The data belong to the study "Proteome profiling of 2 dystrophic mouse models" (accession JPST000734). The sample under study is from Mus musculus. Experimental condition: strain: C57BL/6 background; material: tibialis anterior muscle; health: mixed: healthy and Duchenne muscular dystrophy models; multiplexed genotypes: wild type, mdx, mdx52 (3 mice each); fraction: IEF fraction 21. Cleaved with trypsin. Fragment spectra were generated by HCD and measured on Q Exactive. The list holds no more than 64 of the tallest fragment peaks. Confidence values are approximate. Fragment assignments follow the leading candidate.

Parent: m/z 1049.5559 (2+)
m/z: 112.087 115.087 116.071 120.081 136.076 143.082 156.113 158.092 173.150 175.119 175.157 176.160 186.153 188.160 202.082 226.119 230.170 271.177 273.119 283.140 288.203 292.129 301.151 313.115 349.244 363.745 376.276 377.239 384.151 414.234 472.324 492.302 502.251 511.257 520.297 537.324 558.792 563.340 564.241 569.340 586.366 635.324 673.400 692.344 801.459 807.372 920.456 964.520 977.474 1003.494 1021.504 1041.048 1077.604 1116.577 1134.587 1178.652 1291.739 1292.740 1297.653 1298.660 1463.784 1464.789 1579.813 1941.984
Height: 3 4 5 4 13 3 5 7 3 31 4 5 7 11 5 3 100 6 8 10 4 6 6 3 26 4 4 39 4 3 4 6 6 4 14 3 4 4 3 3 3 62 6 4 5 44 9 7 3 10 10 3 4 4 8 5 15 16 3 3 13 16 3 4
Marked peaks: y1 at 175.119, y2 at 288.203, y4 at 472.324, y5 at 586.366, y6 at 673.400, y7 at 801.459, y8 at 964.520, y9 at 1077.604, y10 at 1178.652, y11 at 1291.739, y13 at 1463.784, b1 at 377.239, b2 at 520.297, b3 at 635.324, b4 at 692.344, b5 at 807.372, b6 at 920.456, b7 at 1021.504, b8 at 1134.587, b9 at 1297.653, y1-NH3 at 158.092, y2-NH3 at 271.177, y5-NH3 at 569.340, b7-H2O at 1003.494, b8-H2O at 1116.577, a1 at 349.244, a2 at 492.302, parent-NH3++ at 1041.048, int. SN at 202.082, int. SNA at 273.119, int. YQ at 292.129, imm R-NH3 at 112.087, imm F at 120.081, imm Y at 136.076, tag ion at 230.170, y11 iso1 at 1292.740, b9 iso1 at 1298.660, y13 iso1 at 1464.789
Candidate sequences:
1) (tmt)-FE(me)DGDLTLYQSNAILR, highly likely
Modified residues: a TMT 6/10/11-plex tag on the N-terminus and methylation on E2
Intensity explained: 82%
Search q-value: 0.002